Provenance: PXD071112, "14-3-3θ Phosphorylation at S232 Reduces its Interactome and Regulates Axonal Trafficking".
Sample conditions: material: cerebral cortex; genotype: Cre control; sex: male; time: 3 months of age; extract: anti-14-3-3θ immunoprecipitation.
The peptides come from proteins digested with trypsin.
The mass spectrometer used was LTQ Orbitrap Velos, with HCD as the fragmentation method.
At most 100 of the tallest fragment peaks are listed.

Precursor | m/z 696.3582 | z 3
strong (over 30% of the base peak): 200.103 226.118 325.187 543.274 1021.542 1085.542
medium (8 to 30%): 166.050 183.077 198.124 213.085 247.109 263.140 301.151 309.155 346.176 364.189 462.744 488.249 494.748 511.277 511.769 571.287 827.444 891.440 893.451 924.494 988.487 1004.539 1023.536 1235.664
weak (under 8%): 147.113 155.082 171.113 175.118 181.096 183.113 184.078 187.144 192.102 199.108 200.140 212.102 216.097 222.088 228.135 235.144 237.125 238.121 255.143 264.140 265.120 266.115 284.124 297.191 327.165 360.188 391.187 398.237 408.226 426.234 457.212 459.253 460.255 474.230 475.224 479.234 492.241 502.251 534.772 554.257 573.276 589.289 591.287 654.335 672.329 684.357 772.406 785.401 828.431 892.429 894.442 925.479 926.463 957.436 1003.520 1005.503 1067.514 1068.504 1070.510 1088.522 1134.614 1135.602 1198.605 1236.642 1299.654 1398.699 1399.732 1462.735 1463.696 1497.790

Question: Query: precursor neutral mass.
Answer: M = (m/z − 1.00728) × 3 = 2086.053 Da.

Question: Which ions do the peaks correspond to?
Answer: 147.113 [y1], 891.440 [y7], 988.487 [y8], 494.748 [y8++], 1085.542 [y9], 543.274 [y9++], 1462.735 [y12], 200.103 [b2], 301.151 [b3], 924.494 [y8-CH4SO], 1021.542 [y9-CH4SO], 511.277 [y9-CH4SO++], 772.406 [y13-H2O++], 183.077 [b2-NH3], 284.124 [b3-NH3], 309.155 [internal QTP-H2O], 325.187 [internal PQV], 327.165 [internal QTP], 346.176 [internal VYT-H2O], 364.189 [internal VYT], 426.234 [internal TPQV], 488.249 [internal PQVY]

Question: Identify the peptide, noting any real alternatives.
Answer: AQTPQVYTIPPPREQM[+15.9949]SK
Confidence in the match: confident, 99%

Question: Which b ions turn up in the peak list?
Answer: b2 and b3.

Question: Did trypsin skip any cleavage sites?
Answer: 1 altogether: after R13.